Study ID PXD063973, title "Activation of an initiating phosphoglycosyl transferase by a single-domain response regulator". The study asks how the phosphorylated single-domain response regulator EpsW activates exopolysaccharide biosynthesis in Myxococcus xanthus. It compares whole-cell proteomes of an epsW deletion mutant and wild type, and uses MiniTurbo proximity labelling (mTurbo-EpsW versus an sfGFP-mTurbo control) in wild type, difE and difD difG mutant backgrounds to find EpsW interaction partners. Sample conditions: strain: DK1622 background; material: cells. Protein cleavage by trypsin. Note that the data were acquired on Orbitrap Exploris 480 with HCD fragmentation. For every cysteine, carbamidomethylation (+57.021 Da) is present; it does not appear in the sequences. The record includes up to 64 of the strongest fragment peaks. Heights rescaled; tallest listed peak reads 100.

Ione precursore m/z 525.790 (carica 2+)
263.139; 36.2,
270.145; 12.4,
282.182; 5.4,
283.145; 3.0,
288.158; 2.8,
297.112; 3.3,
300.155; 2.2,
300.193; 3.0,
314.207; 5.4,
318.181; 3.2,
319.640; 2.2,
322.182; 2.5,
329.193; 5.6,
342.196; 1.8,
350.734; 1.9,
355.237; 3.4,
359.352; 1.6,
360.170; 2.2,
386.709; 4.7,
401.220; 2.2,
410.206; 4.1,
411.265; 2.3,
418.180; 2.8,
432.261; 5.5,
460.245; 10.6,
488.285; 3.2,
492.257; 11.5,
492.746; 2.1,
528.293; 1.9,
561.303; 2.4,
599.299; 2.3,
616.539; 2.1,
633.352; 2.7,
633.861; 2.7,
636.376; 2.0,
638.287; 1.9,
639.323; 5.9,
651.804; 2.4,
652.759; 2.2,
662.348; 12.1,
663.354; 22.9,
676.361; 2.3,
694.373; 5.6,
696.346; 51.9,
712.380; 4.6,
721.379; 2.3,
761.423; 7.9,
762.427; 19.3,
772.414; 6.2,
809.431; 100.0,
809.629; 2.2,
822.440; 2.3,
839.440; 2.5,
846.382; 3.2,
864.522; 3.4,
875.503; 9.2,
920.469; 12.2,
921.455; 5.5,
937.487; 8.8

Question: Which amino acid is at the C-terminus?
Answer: It is proline (P).

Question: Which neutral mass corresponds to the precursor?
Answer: Neutral mass = 2 × (m/z − 1.00728) = 1049.565 Da.

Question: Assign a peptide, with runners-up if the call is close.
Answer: IQLGFYGRP [confident, 99%]

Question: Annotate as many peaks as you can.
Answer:
809.43 y7
696.35 y6
920.47 y8-NH3
492.26 y4
937.49 y8
639.32 y5
329.19 y3
355.24 b3
318.18 internal LGF

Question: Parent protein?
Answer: ABC transporter, ATP-binding protein (MXAN_0554, Q1DEV0), residues 101 to 109.